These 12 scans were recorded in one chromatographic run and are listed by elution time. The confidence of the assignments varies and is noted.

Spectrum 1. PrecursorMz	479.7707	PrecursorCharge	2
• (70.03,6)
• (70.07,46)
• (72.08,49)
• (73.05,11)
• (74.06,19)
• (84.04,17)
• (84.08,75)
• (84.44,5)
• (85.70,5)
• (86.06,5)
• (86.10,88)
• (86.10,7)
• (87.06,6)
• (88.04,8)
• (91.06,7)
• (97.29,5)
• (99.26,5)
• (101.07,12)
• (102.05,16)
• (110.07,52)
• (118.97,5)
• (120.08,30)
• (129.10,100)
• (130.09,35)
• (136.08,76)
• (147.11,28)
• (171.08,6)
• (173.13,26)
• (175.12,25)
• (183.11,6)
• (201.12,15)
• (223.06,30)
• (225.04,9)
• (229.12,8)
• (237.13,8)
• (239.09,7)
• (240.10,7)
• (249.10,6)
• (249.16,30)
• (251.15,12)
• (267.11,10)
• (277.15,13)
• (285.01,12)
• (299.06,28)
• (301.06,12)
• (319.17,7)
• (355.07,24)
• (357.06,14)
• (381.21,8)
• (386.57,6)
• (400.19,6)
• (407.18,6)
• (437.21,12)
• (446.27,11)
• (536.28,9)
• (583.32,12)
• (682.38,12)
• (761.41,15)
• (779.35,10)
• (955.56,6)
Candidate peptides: {"LYVHEAVK": "70%"}
Measured neutral mass: 957.527 Da
Fragment ions: {"72.08": "imm. V", "84.04": "imm. E-H2O", "84.08": "imm. K-NH3", "86.10": "imm. L/I", "102.05": "imm. E", "110.07": "imm. H", "129.10": "y1-H2O", "130.09": "y1-NH3", "136.08": "imm. Y", "147.11": "y1", "249.16": "a2", "277.15": "b2", "400.19": "internal YVH", "437.21": "internal VHEA", "583.32": "y5", "682.38": "y6"}

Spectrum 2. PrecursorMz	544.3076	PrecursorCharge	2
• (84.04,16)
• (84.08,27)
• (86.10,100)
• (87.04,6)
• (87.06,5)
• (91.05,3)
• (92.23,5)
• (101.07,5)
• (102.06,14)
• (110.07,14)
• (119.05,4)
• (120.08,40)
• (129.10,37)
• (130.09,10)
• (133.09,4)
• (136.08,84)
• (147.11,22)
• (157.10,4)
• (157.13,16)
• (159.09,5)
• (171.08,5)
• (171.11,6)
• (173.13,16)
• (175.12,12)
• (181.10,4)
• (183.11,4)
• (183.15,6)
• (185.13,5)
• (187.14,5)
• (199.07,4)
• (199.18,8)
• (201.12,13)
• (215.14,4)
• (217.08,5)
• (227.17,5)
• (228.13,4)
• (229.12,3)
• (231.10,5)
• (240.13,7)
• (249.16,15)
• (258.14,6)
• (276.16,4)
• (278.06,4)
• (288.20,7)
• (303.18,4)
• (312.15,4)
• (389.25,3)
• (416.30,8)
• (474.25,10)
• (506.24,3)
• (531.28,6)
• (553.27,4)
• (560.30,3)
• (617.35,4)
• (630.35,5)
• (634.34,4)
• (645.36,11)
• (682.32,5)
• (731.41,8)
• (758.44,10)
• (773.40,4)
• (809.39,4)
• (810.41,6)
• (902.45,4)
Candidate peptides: {"GVTVTVLDGAR": "65%"}
Measured neutral mass: 1086.601 Da
Fragment ions: {"86.10": "imm. L/I", "129.10": "a2", "157.10": "b2", "175.12": "y1", "240.13": "b3-H2O", "258.14": "b3", "303.18": "y3", "531.28": "y5", "630.35": "y6", "731.41": "y7"}

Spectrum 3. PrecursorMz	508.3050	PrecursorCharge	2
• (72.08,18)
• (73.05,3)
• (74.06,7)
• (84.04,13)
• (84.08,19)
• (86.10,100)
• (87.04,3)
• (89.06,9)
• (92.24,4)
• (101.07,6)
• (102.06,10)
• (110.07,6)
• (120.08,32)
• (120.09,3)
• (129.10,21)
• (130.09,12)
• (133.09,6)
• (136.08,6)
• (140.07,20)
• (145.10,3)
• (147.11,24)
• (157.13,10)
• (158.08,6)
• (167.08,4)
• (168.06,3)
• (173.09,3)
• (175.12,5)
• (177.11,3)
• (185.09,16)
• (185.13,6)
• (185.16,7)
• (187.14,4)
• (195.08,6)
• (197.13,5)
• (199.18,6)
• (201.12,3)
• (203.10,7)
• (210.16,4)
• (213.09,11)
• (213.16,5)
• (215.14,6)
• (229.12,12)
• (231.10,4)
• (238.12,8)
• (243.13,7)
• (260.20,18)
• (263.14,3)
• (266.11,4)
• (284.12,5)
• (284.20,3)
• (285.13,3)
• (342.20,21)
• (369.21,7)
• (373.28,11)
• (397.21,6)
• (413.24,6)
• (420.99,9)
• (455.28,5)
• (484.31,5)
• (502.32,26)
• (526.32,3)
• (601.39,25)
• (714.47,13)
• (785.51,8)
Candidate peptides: {"TEEAVLLLK": "55%"}
Measured neutral mass: 1014.595 Da
Fragment ions: {"72.08": "imm. V", "74.06": "a1", "84.04": "imm. E-H2O", "84.08": "imm. K-NH3", "86.10": "imm. L/I", "102.06": "imm. E", "129.10": "y1-H2O", "130.09": "y1-NH3", "147.11": "y1", "203.10": "a2", "213.09": "b2-H2O", "231.10": "b2", "260.20": "y2", "284.20": "internal AVL", "373.28": "y3", "413.24": "internal EAVL", "785.51": "y7"}

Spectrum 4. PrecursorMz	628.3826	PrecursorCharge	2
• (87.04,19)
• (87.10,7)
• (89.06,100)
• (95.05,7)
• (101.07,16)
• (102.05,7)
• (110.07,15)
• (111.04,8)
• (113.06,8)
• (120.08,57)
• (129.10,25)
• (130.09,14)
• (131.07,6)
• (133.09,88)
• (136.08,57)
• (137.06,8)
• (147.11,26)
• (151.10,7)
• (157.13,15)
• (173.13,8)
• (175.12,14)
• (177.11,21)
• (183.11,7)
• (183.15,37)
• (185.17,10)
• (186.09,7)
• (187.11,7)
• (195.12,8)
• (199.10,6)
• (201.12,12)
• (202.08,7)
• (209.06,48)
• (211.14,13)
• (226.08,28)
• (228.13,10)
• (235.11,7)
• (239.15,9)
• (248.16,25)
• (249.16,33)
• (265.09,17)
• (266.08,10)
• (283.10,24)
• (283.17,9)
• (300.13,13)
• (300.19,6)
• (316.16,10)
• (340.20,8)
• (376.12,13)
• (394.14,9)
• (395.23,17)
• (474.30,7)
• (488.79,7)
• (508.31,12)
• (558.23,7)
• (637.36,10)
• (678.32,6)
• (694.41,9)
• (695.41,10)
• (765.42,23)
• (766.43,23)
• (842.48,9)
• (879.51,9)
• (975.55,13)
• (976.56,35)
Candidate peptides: unknown
Measured neutral mass: 1254.751 Da

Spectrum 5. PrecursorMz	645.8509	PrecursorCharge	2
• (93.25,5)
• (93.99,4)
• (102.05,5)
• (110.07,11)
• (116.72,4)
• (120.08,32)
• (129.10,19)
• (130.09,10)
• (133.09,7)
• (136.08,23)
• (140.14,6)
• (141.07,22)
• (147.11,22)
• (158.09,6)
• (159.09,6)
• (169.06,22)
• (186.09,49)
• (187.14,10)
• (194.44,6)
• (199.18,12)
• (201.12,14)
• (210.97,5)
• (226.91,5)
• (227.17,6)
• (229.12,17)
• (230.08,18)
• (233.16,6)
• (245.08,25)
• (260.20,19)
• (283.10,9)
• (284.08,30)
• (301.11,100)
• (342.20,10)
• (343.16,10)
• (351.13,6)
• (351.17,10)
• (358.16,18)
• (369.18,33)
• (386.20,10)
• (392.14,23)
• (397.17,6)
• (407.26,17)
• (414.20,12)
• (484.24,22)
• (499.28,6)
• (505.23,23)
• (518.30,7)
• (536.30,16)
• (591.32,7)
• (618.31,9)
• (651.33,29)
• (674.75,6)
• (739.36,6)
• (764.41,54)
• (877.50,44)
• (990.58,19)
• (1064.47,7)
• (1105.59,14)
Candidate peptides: none found
Measured neutral mass: 1289.687 Da

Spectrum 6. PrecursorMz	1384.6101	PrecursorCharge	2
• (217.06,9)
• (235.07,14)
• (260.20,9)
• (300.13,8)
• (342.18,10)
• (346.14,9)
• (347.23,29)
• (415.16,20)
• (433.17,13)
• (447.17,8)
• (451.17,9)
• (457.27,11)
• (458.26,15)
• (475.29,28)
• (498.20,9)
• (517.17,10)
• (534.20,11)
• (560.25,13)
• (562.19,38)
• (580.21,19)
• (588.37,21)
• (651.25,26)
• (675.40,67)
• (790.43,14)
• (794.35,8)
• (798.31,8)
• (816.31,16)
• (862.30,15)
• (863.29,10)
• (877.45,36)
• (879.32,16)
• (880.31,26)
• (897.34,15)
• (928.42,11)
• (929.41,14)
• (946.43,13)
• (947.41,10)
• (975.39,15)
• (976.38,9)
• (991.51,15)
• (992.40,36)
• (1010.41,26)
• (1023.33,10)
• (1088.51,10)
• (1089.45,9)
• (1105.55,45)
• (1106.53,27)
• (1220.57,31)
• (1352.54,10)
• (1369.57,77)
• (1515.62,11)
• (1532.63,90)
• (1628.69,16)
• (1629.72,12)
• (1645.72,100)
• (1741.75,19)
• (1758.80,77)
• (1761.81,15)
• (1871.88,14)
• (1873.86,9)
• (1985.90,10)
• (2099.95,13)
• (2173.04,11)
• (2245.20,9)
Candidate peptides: {"ESFSM[+15.9949]ANNIILYC[+45.9877]DNNSDSLQSLK": "90%"}
From protein: mitogen-activated protein kinase kinase kinase (MAP3K5, A0A8C0M897)
Measured neutral mass: 2767.206 Da
Fragment ions: {"217.06": "internal SM[+15.9949]-H2O", "235.07": "internal SM[+15.9949]", "260.20": "y2", "300.13": "internal ANN", "342.18": "internal NNI", "346.14": "b3-H2O", "347.23": "y3", "433.17": "b4-H2O", "457.27": "y4-H2O", "458.26": "y4-NH3", "475.29": "y4", "580.21": "b5-H2O", "588.37": "y5", "651.25": "b6-H2O", "675.40": "y6", "790.43": "y7", "877.45": "y8", "879.32": "b8-H2O", "880.31": "b8-NH3", "897.34": "b8", "946.43": "b9-CH4SO", "991.51": "y9", "992.40": "b9-H2O", "1010.41": "b9", "1088.51": "y10-NH3", "1105.55": "y10", "1220.57": "y11", "1352.54": "y12-NH3", "1369.57": "y12", "1515.62": "y13-NH3", "1532.63": "y13", "1628.69": "y14-NH3", "1645.72": "y14", "1741.75": "y15-NH3", "1758.80": "y15", "1871.88": "y16", "1985.90": "y17", "2099.95": "y18"}

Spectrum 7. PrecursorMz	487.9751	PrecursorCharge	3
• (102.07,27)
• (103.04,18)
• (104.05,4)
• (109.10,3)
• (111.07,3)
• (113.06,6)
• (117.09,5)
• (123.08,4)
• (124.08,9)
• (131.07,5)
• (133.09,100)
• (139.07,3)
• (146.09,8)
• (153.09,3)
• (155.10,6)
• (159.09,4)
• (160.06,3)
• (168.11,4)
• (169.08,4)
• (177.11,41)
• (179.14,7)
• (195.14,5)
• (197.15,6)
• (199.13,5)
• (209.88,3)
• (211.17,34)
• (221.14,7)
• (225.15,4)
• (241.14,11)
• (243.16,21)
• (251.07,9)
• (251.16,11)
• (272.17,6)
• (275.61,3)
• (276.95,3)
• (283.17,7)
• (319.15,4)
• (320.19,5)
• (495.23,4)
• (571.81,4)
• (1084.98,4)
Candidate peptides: unidentified
Measured neutral mass: 1460.903 Da

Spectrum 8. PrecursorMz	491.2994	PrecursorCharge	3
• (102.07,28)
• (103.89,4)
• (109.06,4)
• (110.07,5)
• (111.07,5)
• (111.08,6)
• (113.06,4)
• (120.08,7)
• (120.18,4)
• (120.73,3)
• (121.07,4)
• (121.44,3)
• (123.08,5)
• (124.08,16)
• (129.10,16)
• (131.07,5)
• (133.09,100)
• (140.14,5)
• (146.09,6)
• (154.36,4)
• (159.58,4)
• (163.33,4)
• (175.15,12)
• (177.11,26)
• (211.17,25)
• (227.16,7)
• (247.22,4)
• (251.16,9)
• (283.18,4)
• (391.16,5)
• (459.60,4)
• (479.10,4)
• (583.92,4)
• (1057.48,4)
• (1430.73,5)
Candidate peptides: unidentified
Measured neutral mass: 1470.876 Da

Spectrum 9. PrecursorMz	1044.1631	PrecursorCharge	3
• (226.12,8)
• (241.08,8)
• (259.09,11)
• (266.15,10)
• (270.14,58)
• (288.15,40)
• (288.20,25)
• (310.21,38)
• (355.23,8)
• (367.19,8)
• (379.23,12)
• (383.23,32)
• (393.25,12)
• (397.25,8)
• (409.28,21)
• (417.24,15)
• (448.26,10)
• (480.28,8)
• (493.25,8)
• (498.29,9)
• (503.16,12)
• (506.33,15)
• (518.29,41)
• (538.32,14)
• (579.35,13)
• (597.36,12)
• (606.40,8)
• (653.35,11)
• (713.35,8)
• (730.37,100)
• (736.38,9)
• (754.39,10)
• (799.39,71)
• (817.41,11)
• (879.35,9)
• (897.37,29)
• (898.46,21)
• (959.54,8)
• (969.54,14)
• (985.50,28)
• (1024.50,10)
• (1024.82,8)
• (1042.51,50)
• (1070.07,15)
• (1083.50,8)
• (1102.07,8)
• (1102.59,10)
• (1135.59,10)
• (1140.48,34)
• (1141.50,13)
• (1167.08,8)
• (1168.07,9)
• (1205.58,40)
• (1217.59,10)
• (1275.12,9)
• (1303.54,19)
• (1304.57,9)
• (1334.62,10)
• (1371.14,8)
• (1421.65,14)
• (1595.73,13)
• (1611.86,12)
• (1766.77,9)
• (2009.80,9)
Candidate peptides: unknown
Measured neutral mass: 3129.467 Da

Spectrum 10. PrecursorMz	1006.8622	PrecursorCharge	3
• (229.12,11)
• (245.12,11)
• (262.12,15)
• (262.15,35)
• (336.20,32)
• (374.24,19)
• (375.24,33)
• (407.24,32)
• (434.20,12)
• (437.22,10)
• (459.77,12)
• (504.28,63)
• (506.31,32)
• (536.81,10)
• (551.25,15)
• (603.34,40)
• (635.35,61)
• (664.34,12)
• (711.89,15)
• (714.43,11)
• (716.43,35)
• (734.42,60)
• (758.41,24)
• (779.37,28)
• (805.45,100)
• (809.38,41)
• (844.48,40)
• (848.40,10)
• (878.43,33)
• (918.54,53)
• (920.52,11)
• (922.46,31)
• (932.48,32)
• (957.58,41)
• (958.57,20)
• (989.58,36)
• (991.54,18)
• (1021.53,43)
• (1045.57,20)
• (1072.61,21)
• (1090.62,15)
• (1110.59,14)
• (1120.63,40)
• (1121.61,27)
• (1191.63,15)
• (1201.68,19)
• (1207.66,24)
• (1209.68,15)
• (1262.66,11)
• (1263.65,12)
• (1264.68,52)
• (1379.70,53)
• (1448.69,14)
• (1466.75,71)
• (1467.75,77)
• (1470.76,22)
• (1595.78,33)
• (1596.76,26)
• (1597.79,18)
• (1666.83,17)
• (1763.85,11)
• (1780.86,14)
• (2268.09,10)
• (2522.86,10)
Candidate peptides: unassigned
Measured neutral mass: 3017.565 Da

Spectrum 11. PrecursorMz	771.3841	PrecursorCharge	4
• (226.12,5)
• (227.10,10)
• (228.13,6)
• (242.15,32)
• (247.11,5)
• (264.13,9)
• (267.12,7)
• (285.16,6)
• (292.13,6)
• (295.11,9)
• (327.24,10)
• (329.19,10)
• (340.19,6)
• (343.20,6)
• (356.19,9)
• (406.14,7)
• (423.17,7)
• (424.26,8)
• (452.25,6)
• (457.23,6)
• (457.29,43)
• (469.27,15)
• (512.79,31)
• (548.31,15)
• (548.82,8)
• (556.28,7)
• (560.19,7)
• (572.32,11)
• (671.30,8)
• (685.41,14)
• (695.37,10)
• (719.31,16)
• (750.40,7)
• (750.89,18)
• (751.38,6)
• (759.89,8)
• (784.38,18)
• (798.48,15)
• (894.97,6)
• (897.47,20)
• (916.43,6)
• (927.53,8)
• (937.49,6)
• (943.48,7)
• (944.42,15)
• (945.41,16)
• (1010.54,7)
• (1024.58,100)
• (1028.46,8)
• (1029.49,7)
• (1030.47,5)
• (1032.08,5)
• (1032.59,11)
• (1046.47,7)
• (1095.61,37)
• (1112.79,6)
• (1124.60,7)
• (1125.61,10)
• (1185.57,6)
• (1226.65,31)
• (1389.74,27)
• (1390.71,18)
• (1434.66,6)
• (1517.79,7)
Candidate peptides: {"LAGINPC[+45.9877]TETFTGTLQYMAPEIIDKGPR": "90%"}
From protein: mitogen-activated protein kinase kinase kinase (MAP3K5, A0A8C0M897)
Measured neutral mass: 3081.507 Da
Fragment ions: {"227.10": "internal PE", "228.13": "internal IN", "242.15": "b3", "264.13": "internal QY-CO", "267.12": "internal YM-CO", "285.16": "internal GIN", "292.13": "internal QY", "295.11": "internal YM", "329.19": "y3", "340.19": "internal PEI", "343.20": "y6^2", "356.19": "internal AGIN", "423.17": "internal QYM", "452.25": "b5-NH3", "457.29": "y4", "469.27": "b5", "512.79": "y9^2", "548.31": "y10^2", "572.32": "y5", "685.41": "y6", "695.37": "y12^2", "750.40": "y13-H2O^2", "750.89": "y13-NH3^2", "798.48": "y7", "894.97": "y16^2", "927.53": "y8", "945.41": "b9", "1024.58": "y9", "1028.46": "b10-H2O", "1046.47": "b10", "1095.61": "y10", "1226.65": "y11", "1389.74": "y12", "1434.66": "b14-H2O", "1517.79": "y13"}
Another precursor seems to contribute: DAFDRNPQLQNLLLDDFFK/3 at m/z 770.39, with y4 556.28, y5 671.30, b6 719.31, y6 784.38, y7 897.47, b8 944.42, y9 1124.60, b10 1185.57

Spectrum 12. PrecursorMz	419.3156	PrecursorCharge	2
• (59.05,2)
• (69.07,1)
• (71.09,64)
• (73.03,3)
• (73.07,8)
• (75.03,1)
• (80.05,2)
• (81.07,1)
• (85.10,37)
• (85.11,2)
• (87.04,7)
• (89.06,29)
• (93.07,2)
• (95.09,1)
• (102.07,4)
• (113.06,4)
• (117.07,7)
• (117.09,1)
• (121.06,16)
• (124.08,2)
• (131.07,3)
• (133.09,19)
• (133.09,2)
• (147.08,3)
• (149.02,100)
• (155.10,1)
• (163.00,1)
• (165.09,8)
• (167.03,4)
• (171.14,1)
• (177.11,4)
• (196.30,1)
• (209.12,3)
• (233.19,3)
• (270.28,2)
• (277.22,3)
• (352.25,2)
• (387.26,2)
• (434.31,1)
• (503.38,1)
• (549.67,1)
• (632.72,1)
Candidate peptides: not identified
Measured neutral mass: 836.617 Da

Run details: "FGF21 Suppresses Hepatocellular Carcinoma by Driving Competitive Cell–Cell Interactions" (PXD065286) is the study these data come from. Derived from Canis lupus familiaris. Recorded for this sample: strain: MDCK; material: cells; genotype: FLAG-tagged ASK1 stable expression with tetracycline-inducible Scrib shRNA; extract: biotin switch, anti-FLAG immunoprecipitation of ASK1, trypsin digest. The digest was prepared with trypsin. Run on Q Exactive.